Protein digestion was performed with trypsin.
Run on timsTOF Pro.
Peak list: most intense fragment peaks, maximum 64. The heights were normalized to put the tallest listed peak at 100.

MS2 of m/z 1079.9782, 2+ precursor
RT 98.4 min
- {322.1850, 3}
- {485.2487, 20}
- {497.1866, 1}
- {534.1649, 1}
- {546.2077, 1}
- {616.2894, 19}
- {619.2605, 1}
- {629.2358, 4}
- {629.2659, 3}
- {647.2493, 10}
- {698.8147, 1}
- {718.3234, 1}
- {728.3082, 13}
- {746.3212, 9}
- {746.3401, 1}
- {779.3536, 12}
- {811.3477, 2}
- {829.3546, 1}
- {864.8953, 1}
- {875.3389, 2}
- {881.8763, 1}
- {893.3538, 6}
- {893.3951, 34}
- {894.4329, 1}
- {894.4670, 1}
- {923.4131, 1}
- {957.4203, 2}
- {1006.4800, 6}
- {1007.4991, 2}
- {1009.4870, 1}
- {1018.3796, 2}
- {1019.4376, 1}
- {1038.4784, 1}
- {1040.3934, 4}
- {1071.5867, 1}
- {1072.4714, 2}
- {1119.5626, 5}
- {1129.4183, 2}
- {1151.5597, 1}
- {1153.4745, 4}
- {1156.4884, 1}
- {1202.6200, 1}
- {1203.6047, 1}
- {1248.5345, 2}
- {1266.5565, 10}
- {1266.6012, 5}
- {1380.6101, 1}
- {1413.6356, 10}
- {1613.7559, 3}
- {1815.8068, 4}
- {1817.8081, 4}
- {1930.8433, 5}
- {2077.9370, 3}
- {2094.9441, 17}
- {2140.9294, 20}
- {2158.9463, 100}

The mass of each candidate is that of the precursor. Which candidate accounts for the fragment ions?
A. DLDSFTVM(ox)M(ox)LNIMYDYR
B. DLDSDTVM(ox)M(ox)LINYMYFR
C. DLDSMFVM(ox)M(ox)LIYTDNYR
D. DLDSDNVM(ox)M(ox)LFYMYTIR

The answer is B. Matched ions (b and y): 3 for A, 21 for B, 3 for C and 5 for D.

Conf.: 0.99
Identified fragments: {"y2": 322.1850, "y3": 485.2487, "y4": 616.2894, "y5": 779.3536, "y6": 893.3951, "y7": 1006.4800, "y8": 1119.5626, "y9": 1266.6012, "y10": 1413.6356, "y12": 1613.7559, "y13^2+": 864.8953, "y14": 1815.8068, "y15": 1930.8433, "b5": 546.2077, "b6": 647.2493, "b7": 746.3212, "b8": 893.3538, "b9": 1040.3934, "b10": 1153.4745, "b11": 1266.5565, "b12": 1380.6101, "y10-NH3^2+": 698.8147, "b6-H2O": 629.2358, "b7-H2O": 728.3082, "b8-CH4SO": 829.3546, "b8-H2O": 875.3389, "b11-H2O": 1248.5345, "a6": 619.2605, "a7": 718.3234, "parent": 2158.9463}